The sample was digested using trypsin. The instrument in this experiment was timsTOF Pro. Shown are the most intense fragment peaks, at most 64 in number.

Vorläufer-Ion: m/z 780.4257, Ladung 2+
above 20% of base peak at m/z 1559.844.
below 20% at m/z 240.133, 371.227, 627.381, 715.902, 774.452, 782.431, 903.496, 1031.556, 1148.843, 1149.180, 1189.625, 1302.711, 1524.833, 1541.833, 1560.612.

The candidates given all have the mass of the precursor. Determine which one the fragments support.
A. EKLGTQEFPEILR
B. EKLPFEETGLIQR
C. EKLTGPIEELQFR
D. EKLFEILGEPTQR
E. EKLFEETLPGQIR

A fits best. b and y ions with a match: 8 for A, 4 for B, 5 for C, 4 for D and 4 for E.

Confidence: firm
Peaks accounted for: y5 627.381, y6 774.452, y7 903.496, y8 1031.556, y10 1189.625, y11 1302.711, y12^2+ 715.902, b3 371.227, b2-H2O 240.133, precursor 1559.844